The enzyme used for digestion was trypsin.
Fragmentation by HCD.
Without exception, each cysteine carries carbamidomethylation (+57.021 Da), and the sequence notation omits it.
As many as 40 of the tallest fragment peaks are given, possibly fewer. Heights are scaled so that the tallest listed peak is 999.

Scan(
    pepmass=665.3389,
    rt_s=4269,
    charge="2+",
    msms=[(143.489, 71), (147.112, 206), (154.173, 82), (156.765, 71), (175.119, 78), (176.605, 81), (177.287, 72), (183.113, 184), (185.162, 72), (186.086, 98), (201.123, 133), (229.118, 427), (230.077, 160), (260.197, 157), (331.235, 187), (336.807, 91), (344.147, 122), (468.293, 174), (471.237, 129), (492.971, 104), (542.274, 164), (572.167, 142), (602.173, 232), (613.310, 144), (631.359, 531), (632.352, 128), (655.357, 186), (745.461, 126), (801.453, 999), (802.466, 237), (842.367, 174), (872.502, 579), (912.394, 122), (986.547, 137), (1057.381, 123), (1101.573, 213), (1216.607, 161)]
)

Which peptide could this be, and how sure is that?
LDDNAGLYHALK
Conf.: highly likely

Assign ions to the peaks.
147.11 y1
201.12 a2
229.12 b2
230.08 int. DN
260.20 y2
331.24 y3
344.15 b3
468.29 y4
471.24 int. GLYH
631.36 y5
801.45 y7
872.50 y8
986.55 y9
1101.57 y10
1216.61 y11

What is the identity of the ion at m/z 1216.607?
m/z: 1216.607 | Ion: y11 | Description: the last 11 residues (DDNAGLYHALK), charge 1+